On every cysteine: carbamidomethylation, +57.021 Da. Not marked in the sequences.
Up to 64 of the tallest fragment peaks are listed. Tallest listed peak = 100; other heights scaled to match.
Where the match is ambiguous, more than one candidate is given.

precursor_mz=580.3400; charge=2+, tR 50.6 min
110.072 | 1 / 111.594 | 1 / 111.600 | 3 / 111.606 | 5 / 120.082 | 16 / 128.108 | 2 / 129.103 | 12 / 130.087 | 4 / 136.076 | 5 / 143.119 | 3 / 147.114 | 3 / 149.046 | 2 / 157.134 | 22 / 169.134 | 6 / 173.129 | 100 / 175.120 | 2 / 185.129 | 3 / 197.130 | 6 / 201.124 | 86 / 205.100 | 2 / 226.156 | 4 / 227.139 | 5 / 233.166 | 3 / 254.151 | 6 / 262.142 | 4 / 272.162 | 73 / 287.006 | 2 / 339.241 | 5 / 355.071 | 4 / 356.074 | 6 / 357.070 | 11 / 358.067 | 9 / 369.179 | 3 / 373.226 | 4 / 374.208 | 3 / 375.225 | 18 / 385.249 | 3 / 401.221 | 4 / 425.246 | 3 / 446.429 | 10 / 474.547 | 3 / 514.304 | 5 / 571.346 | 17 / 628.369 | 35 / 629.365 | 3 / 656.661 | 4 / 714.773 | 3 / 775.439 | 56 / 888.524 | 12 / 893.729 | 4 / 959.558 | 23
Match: SLAIFGPVLDK (confidence 99%)
Precursor mass error: +0.5 ppm; Precursor neutral mass: 1158.665 Da
Assignments: imm(F) 120.082 | y1-H2O+ 129.103 | y1-NH3+ 130.087 | y1+ 147.114 | internal LA-CO 157.134 | internal PV-CO 169.134 | a2+ 173.129 | internal LA 185.129 | internal PV 197.130 | b2+ 201.124 | b3-H2O+ 254.151 | y2+ 262.142 | b3+ 272.162 | y3+ 375.225 | b4+ 385.249 | internal FGPV 401.221 | b5-H2O+ 514.304 | y5+ 571.346 | y6+ 628.369 | y7+ 775.439 | y8+ 888.524 | y9+ 959.558

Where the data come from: Derived from Homo sapiens. Tandem mass spectra were obtained by HCD.